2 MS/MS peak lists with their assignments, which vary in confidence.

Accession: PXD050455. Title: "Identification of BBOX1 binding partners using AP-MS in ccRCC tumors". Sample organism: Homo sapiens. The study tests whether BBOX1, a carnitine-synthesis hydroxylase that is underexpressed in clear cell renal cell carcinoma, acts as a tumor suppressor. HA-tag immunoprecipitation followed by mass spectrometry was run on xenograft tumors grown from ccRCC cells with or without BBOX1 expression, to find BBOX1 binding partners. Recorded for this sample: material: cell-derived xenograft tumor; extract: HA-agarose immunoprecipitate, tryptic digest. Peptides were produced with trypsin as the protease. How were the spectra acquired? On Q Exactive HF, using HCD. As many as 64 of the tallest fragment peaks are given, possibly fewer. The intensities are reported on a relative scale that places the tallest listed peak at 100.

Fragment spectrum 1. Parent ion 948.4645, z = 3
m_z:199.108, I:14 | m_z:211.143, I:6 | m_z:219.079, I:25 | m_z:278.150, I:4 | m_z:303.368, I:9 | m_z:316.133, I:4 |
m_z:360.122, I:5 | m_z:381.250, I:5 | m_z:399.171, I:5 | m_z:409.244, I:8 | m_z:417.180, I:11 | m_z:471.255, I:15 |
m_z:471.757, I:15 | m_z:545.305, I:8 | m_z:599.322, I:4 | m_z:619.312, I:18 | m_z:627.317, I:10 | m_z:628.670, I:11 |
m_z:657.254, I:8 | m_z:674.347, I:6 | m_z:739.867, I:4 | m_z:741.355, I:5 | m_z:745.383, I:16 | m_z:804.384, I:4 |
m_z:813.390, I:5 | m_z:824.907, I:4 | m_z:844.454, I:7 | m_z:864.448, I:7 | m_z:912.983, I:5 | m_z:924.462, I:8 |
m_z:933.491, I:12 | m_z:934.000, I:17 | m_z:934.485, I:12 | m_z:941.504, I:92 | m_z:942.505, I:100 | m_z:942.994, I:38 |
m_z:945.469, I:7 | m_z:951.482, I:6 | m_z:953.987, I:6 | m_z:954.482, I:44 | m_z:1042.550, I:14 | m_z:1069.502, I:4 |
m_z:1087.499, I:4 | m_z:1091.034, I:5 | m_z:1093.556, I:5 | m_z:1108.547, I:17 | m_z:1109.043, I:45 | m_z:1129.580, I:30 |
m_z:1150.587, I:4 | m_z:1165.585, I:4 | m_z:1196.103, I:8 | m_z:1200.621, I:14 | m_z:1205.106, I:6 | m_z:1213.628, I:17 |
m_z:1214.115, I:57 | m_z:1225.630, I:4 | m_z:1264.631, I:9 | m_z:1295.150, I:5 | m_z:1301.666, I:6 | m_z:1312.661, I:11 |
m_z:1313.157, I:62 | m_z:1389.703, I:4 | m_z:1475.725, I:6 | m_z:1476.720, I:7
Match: unassigned

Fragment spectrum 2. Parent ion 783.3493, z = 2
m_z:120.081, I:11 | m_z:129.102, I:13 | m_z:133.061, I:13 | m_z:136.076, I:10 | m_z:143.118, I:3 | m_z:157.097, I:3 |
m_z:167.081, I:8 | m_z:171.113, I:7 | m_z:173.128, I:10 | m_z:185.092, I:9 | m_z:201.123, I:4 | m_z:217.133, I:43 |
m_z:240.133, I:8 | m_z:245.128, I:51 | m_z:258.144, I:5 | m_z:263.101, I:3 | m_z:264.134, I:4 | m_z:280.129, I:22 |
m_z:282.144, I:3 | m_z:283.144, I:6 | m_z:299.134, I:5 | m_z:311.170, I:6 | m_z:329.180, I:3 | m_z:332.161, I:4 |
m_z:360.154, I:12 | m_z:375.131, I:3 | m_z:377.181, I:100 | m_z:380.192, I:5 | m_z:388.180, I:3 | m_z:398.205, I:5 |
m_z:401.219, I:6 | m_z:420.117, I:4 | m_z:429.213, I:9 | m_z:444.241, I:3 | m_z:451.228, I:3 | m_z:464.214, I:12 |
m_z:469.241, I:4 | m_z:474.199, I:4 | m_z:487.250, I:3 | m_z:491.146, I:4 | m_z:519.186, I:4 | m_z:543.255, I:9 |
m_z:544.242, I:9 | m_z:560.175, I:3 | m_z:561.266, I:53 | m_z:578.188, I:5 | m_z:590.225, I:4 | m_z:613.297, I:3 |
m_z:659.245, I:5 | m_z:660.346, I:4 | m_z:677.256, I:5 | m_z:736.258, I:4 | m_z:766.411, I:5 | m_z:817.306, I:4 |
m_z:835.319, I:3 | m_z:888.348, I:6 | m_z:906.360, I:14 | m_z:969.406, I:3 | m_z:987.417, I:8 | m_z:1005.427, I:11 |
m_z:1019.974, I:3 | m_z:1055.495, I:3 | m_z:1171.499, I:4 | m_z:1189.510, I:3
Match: VASASAGSC[Carbamidomethyl]DVPSPFN
Estimated probability: 0.99
Assignments: 133.06 [y1], 280.13 [y2], 377.18 [y3], 464.21 [y4], 561.27 [y5], 171.11 [b2], 258.14 [b3], 329.18 [b4], 487.25 [b6], 906.36 [b10], 1005.43 [b11], 1189.51 [b13], 263.10 [y2-17], 360.15 [y3-17], 543.26 [y5-18], 544.24 [y5-17], 240.13 [b3-18], 311.17 [b4-18], 398.21 [b5-18], 469.24 [b6-18], 613.30 [b8-18], 888.35 [b10-18], 987.42 [b11-18], 1171.50 [b13-18], 143.12 [a2], 157.10 [int(PS-28)], 167.08 [int(PS-18)], 185.09 [int(PS)], 217.13 [int(PF-28)], 245.13 [int(PF)], 264.13 [int(PSP-18)], 282.14 [int(PSP)], 332.16 [int(SPF)], 375.13 [int(C[Carbamidomethyl]DV)], 420.12 [int(GSC[Carbamidomethyl]D)], 429.21 [int(PSPF)], 120.08 [immonium F]